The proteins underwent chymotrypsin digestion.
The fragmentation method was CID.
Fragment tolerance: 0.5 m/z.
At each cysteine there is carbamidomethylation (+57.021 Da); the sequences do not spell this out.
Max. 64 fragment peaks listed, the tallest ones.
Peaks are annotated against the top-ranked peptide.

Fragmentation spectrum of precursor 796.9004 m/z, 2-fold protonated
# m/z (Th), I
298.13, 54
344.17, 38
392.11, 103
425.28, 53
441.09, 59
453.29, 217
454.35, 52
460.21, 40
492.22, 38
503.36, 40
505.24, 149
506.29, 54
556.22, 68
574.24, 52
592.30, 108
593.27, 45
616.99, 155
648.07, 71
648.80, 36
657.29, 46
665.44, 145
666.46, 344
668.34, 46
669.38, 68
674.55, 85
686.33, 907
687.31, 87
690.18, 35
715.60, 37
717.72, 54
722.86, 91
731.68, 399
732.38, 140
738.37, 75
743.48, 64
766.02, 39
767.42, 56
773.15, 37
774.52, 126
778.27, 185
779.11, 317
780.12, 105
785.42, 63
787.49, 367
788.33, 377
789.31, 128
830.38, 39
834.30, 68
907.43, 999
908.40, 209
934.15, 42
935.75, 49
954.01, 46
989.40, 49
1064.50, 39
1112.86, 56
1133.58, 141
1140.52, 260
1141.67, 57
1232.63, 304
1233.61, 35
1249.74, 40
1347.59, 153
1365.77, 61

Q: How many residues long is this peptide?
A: It has 14 residues.

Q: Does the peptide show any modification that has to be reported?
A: Nope.

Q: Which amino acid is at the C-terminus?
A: It is leucine or isoleucine (L/I).

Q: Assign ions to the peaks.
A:
460.21  y4+
686.33  y6+
1140.52  y10+
1365.77  y12+
453.29  b4+
665.44  b6+
907.43  b8+
1133.58  b10+
1232.63  b11+
616.99  b11++
1347.59  b12+
674.55  b12++
731.68  b13++
344.17  y3-NH3+
668.34  y6-H2O+
669.38  y6-NH3+
425.28  a4+
788.33  prec-H2O++
454.35  b4+ iso1
687.31  y6+ iso1
908.40  b8+ iso1
1141.67  y10+ iso1
1233.61  b11+ iso1

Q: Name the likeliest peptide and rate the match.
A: RAPQPDELPEVDNL
Conf.: firm, 99%
Other contenders: n/a

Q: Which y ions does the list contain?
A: y4, y6, y10 and y12.

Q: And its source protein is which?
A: Monocyte differentiation antigen CD14 (CD14, P08571), residues 311 to 324.

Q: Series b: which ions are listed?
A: b4, b6, b8, b10, b11, b12 and b13.

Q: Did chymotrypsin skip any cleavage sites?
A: None were missed.